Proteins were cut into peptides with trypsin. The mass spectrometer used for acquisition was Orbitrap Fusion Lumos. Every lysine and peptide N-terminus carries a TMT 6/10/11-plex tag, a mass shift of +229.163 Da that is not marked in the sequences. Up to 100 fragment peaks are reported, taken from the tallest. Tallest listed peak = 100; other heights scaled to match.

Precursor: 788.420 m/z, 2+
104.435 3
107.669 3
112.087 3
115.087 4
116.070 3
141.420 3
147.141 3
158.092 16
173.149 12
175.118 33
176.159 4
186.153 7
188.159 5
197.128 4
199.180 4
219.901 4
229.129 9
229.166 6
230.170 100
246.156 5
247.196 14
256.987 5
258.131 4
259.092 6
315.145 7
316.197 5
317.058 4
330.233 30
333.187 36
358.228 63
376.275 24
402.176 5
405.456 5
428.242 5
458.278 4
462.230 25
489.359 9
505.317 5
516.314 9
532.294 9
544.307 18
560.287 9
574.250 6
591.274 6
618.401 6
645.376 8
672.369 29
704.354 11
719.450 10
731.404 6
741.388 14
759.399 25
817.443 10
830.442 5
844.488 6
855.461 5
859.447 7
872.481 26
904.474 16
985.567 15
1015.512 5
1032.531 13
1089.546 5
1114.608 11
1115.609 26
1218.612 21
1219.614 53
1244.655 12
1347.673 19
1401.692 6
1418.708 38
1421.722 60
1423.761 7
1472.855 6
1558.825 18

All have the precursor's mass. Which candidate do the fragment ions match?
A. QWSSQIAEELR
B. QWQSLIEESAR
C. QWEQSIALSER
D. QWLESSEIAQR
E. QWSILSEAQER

The answer is B. Looking at matched b and y ions, we get 5 for A, 17 for B, 5 for C, 6 for D and 5 for E.

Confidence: confident
Peak assignments: y1+ 175.118 | y2+ 246.156 | y3+ 333.187 | y4+ 462.230 | y5+ 591.274 | y6+ 704.354 | y7+ 817.443 | y8+ 904.474 | y9+ 1032.531 | y10+ 1218.612 | b1+ 358.228 | b2+ 544.307 | b3+ 672.369 | b4+ 759.399 | b5+ 872.481 | b6+ 985.567 | b7+ 1114.608 | y1-NH3+ 158.092 | y2-NH3+ 229.129 | y5-NH3+ 574.250 | y9-NH3+ 1015.512 | b4-H2O+ 741.388 | b5-NH3+ 855.461 | a1+ 330.233 | a2+ 516.314 | a4+ 731.404 | a5+ 844.488 | EE internal 259.092 | WQ internal 315.145 | WQS internal 402.176 | R-NH3 immonium 112.087 | whole tag 230.170